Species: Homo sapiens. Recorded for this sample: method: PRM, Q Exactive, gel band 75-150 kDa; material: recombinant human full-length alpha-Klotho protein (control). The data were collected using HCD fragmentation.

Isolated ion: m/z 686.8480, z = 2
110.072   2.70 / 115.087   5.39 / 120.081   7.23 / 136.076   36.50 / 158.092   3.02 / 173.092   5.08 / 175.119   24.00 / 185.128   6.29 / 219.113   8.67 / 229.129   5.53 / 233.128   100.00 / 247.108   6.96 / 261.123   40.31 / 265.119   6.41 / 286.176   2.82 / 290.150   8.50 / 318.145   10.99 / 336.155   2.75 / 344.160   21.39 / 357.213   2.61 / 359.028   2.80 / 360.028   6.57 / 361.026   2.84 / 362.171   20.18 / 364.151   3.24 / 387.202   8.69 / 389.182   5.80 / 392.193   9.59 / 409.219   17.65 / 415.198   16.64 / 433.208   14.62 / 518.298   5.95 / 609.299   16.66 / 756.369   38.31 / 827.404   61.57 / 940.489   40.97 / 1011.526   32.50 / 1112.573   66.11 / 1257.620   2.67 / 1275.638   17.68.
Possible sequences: {"PYTALAFAEYAR": 0.99}
Modified residues: none | Calculated monoisotopic mass: 1371.6823 Da | Share of listed intensity explained: 94% | Source protein: Klotho (KL, Q9UEF7) | Location: 660-671 | Residues whose order the peaks leave open: A8-E9, Y10-A11
Peak identities:
110.072   2.70 (n/a) / 115.087   5.39 (n/a) / 120.081   7.23 (F immonium) / 136.076   36.50 (Y immonium) / 158.092   3.02 (y1-NH3) / 173.092   5.08 (TA internal) / 175.119   24.00 (y1) / 185.128   6.29 (AL internal) / 219.113   8.67 (AF internal) / 229.129   5.53 (y2-NH3) / 233.128   100.00 (a2) / 247.108   6.96 (YT-H2O internal) / 261.123   40.31 (b2) / 265.119   6.41 (YT internal) / 286.176   2.82 (TAL internal) / 290.150   8.50 (AFA internal) / 318.145   10.99 (YTA-H2O internal) / 336.155   2.75 (YTA internal) / 344.160   21.39 (b3-H2O) / 357.213   2.61 (TALA internal) / 359.028   2.80 (n/a) / 360.028   6.57 (n/a) / 361.026   2.84 (n/a) / 362.171   20.18 (b3) / 364.151   3.24 (AEY internal) / 387.202   8.69 (n/a) / 389.182   5.80 (n/a) / 392.193   9.59 (y3-NH3) / 409.219   17.65 (y3) / 415.198   16.64 (b4-H2O) / 433.208   14.62 (b4) / 518.298   5.95 (n/a) / 609.299   16.66 (y5) / 756.369   38.31 (y6) / 827.404   61.57 (y7) / 940.489   40.97 (y8) / 1011.526   32.50 (y9) / 1112.573   66.11 (y10) / 1257.620   2.67 (y11-H2O) / 1275.638   17.68 (y11).